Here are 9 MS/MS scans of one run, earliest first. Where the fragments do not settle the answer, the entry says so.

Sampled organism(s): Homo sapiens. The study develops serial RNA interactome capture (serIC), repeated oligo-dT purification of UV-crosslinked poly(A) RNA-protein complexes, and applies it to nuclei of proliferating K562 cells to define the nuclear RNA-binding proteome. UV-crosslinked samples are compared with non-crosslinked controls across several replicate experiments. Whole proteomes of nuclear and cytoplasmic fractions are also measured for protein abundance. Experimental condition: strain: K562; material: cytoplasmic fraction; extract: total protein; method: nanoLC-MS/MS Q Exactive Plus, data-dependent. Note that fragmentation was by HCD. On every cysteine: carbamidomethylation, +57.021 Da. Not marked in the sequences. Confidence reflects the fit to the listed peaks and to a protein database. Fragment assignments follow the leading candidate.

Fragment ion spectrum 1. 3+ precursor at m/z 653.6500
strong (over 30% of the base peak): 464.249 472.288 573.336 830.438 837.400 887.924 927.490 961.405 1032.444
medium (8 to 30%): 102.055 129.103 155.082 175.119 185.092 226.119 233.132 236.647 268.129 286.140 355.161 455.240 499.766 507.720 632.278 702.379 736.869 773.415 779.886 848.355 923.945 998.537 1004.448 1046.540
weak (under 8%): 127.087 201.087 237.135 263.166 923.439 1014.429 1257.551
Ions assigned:
imm E	102.055
internal-PG-CO	127.087
internal-PG	155.082
y(1)+	175.119
b(2)+	185.092
internal-EA	201.087
internal-APG	226.119
y(4)++	236.647
b(3)-H2O+	268.129
b(3)+	286.140
internal-GEAP	355.161
y(9)-H2O++	455.240
y(9)++	464.249
y(4)+	472.288
y(10)++	499.766
b(10)-H2O++	507.720
y(5)+	573.336
y(6)+	702.379
y(7)+	773.415
y(15)++	779.886
y(8)+	830.438
y(16)++	837.400
y(17)++	887.924
y(18)++	923.439
y(18)++ 13C	923.945
y(9)+	927.490
b(9)+	961.405
y(10)+	998.537
a(10)+	1004.448
b(10)-H2O+	1014.429
b(10)+	1032.444
b(13)+	1257.551
Assignment: [Acetyl]-AATDSMRGEAPGAETPSLR, probability 0.99
Elemental formula: C79H131N25O31S; Monoisotopic mass: 1957.9164 Da; Share of listed intensity explained: 92%; Order not fixed by the main ion series: S5-E9, P16-L18

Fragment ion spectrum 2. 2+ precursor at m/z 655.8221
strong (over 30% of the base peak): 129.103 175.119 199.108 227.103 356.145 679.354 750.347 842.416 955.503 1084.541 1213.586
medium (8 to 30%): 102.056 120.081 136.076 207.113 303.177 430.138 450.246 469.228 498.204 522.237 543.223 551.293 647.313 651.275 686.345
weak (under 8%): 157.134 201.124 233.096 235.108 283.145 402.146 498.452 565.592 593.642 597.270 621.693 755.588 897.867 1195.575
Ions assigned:
imm E	102.056
imm F	120.081
imm Y	136.076
y(1)+	175.119
a(2)+	199.108
b(2)+	227.103
y(2)+	303.177
b(3)+	356.145
y(3)+	450.246
b(4)+	469.228
y(4)+	551.293
precursor-NH3++	647.313
y(5)+	679.354
y(6)+	842.416
y(7)+	955.503
y(8)+	1084.541
y(9)-H2O+	1195.575
y(9)+	1213.586
Assignment: PEELYQTFQR, probability 0.99
Elemental formula: C59H87N15O19; Monoisotopic mass: 1309.6303 Da; Share of listed intensity explained: 75%; Order not fixed by the main ion series: none

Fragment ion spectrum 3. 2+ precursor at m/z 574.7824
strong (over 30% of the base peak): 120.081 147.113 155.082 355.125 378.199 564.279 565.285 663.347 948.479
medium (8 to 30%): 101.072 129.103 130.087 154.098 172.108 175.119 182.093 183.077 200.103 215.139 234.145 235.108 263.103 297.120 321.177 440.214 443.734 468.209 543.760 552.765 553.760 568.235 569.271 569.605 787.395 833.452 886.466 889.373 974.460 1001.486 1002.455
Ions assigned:
y(1)-H2O+	129.103
y(1)-NH3+	130.087
y(1)+	147.113
b(2)-H2O+	183.077
y(2)+	234.145
y(3)+	321.177
b(4)-H2O+	355.125
y(4)+	378.199
b(5)-H2O+	468.209
y(5)+	564.279
y(6)+	663.347
y(8)+	833.452
y(9)+	948.479
a(10)+	974.460
b(10)+	1002.455
Assignment: Q[Deamidated]ADGLVWGSSK, probability 0.50 or QADGLVWGSSK picked at isotope +1, probability 0.45

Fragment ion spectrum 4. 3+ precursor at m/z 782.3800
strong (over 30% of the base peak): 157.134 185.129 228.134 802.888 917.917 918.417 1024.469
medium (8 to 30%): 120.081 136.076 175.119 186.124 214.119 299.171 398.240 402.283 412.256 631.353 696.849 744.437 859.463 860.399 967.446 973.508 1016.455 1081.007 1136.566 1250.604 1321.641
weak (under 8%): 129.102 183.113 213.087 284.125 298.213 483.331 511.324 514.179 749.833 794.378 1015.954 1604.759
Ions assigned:
imm Y	136.076
a(2)+	157.134
y(1)+	175.119
b(2)+	185.129
internal-NV-CO	186.124
internal-DP	213.087
internal-NV	214.119
internal-IN	228.134
internal-PDA	284.125
b(3)+	298.213
internal-AIN	299.171
internal-AINV	398.240
y(3)+	402.283
b(4)+	412.256
a(5)+	483.331
b(5)+	511.324
y(5)+	631.353
y(12)++	696.849
y(6)+	744.437
y(14)-NH3++	794.378
y(14)++	802.888
y(7)+	859.463
y(15)++	860.399
y(16)++	917.917
y(16)++ 13C	918.417
y(17)++	967.446
y(8)+	973.508
y(18)-NH3++	1015.954
y(18)++	1024.469
y(19)++	1081.007
y(9)+	1136.566
y(10)+	1250.604
y(11)+	1321.641
y(14)+	1604.759
Assignment: IAINVDDPDAANYNDINDVKR, probability 0.99
Elemental formula: C99H157N29O37; Monoisotopic mass: 2344.1295 Da; Share of listed intensity explained: 94%; Order not fixed by the main ion series: I1-A2, P8-D9, N17-D18, V19-K20

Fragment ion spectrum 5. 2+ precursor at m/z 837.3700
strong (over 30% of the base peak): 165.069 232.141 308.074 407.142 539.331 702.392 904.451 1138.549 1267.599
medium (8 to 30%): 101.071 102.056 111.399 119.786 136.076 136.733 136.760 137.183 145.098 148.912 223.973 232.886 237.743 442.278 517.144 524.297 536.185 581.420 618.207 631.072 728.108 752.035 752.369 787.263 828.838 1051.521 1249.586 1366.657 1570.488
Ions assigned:
imm E	102.056
imm Y	136.076
y(2)+	232.141
b(2)+	308.074
b(3)+	407.142
y(4)+	442.278
b(4)+	536.185
y(5)+	539.331
y(6)+	702.392
y(8)+	904.451
y(9)+	1051.521
y(10)+	1138.549
y(11)-H2O+	1249.586
y(11)+	1267.599
y(12)+	1366.657
Assignment: M[Oxidation]CVESFSDYPPLGR, probability 0.99
Elemental formula: C72H108N18O24S2; Monoisotopic mass: 1672.7225 Da; Share of listed intensity explained: 71%; Order not fixed by the main ion series: M1-C2, S7-D8, P11-L12, G13-R14

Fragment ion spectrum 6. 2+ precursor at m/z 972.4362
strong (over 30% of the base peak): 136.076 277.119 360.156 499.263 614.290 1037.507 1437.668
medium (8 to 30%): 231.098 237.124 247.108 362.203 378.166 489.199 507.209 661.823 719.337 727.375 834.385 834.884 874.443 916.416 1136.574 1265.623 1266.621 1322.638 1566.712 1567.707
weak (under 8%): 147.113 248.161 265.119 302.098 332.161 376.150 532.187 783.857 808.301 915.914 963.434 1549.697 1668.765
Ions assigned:
imm Y	136.076
y(1)+	147.113
internal-TE	231.098
internal-YT-CO	237.124
internal-YT-H2O	247.108
y(2)+	248.161
internal-YT	265.119
y(3)+	362.203
y(4)+	499.263
y(5)+	614.290
y(11)++	661.823
y(6)+	727.375
y(7)+	874.443
precursor-H2O++	963.434
y(8)+	1037.507
y(9)+	1136.574
y(10)+	1265.623
y(10)+ 13C	1266.621
y(11)+	1322.638
Assignment: [Carbamyl]-AYTENGEVYFIDHNTK, probability 0.90
Elemental formula: C86H122N22O30; Monoisotopic mass: 1942.8697 Da; Share of listed intensity explained: 56%; Order not fixed by the main ion series: A1-N5

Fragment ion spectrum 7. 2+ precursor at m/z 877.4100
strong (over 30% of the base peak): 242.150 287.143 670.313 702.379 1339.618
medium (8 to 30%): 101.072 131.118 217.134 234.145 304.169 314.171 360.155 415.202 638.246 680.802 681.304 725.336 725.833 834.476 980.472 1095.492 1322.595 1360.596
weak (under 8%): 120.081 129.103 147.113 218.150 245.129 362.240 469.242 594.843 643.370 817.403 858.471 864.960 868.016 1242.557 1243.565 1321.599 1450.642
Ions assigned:
imm Q	101.072
imm F	120.081
y(1)-H2O+	129.103
y(1)+	147.113
internal-PF-CO	217.134
y(2)+	234.145
internal-LQ	242.150
internal-PF	245.129
b(2)+	287.143
internal-PFD	360.155
y(3)+	362.240
b(3)+	415.202
internal-PNEK	469.242
internal-PFDYD	638.246
y(11)++	670.313
y(6)+	702.379
y(12)-H2O++	725.336
y(12)-NH3++	725.833
y(7)+	817.403
y(8)+	980.472
y(9)+	1095.492
y(10)+	1242.557
y(10)+ 13C	1243.565
y(11)-H2O+	1321.599
y(11)-NH3+	1322.595
y(11)+	1339.618
y(12)-NH3+	1450.642
Assignment: [Acetyl]-MLQPFDYDPNEKSK, probability 0.99
Elemental formula: C78H116N18O26S; Monoisotopic mass: 1752.8029 Da; Share of listed intensity explained: 80%; Order not fixed by the main ion series: M1-L2, P9-E11

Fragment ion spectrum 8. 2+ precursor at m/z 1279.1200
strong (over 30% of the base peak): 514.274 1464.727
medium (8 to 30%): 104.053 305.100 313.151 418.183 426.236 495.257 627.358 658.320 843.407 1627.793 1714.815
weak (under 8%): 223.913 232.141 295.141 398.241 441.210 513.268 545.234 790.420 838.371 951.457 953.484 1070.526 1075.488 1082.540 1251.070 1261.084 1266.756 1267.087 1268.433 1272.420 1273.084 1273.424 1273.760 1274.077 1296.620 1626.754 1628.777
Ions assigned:
imm M	104.053
y(2)+	232.141
internal-PSQ-H2O	295.141
b(2)+	305.100
internal-PSQ	313.151
b(3)+	418.183
internal-IPSQ	426.236
internal-PASQG	441.210
internal-PSQIS	513.268
y(5)+	514.274
y(6)+	627.358
y(7)+	790.420
b(7)+	843.407
y(8)+	953.484
y(20)++	1070.526
b(9)-H2O+	1075.488
y(14)+	1464.727
y(15)+	1627.793
y(16)+	1714.815
Assignment: [Acetyl]-MMIPSQISYPASQGAYYIPGQGR, probability 0.99
Elemental formula: C114H173N29O34S2; Monoisotopic mass: 2556.2141 Da; Share of listed intensity explained: 73%; Order not fixed by the main ion series: M1-M2, P4-I7, P10-A15, P19-Q21, G22-R23

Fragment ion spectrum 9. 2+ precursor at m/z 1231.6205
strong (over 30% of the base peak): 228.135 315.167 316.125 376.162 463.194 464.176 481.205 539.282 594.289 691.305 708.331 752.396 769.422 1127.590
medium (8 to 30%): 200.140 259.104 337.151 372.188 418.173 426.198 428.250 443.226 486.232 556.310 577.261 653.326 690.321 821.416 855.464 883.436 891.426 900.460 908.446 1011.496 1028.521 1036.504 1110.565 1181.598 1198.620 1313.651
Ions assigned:
internal-IN-CO	200.140
internal-IN	228.135
internal-NSG	259.104
internal-SIN	315.167
internal-SGNG	316.125
y(3)+	337.151
internal-NSGI	372.188
y(4)-H2O+	376.162
b(5)-NH3+	426.198
internal-SINI	428.250
b(5)+	443.226
y(5)-H2O+	463.194
y(5)-NH3+	464.176
y(5)+	481.205
b(6)-NH3+	539.282
b(6)+	556.310
y(6)-NH3+	577.261
y(6)+	594.289
b(7)-NH3+	653.326
y(7)-H2O+	690.321
y(7)-NH3+	691.305
y(7)+	708.331
b(8)-NH3+	752.396
b(8)+	769.422
y(8)+	821.416
b(9)-NH3+	883.436
y(9)-NH3+	891.426
b(9)+	900.460
y(9)+	908.446
b(10)-NH3+	1011.496
b(10)+	1028.521
y(10)+	1036.504
b(11)-NH3+	1110.565
b(11)+	1127.590
b(12)-NH3+	1181.598
b(12)+	1198.620
b(13)+	1313.651
Assignment: LANSGINVMQVADLQSINISGNGF, probability 0.99
Elemental formula: C105H172N30O36S; Monoisotopic mass: 2461.2271 Da; Share of listed intensity explained: 95%; Order not fixed by the main ion series: L1-G5, N7-V8, S20-G21, N22-F24